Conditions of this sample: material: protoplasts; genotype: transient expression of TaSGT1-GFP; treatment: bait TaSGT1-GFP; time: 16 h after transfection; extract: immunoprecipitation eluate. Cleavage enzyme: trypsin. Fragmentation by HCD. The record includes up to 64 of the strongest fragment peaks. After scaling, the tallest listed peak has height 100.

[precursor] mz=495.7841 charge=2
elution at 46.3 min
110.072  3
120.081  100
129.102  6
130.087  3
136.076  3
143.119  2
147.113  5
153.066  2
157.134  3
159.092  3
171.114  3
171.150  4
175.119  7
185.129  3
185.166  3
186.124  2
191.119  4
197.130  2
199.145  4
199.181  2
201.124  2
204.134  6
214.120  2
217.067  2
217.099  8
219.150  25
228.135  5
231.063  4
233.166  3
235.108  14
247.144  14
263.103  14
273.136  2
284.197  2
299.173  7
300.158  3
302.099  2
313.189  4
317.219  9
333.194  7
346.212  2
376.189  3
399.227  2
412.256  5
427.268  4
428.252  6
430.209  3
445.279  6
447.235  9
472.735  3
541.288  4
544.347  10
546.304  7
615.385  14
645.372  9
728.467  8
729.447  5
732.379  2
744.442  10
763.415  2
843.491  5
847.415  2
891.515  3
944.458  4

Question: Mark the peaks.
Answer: 147.113 y1; 204.134 y2; 317.219 y3; 445.279 y4; 544.347 y5; 615.385 y6; 728.467 y7; 843.491 y8; 263.103 b2; 376.189 b3; 129.102 y1-18; 130.087 y1-17; 186.124 y2-18; 427.268 y4-18; 428.252 y4-17; 235.108 a2; 143.119 internal-AV-28; 157.134 internal-LA-28; 171.114 internal-AV; 185.129 internal-LA; 228.135 internal-VQ; 284.197 internal-LAV; 299.173 internal-AVQ; 300.158 internal-DLA; 399.227 internal-DLAV; 412.256 internal-LAVQ; 120.081 F immonium

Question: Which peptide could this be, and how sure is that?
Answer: {"FDLAVQLGK": "almost certain"}

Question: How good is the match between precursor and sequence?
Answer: The calculated value is m/z 495.7846, and the resulting error is -0.9 ppm.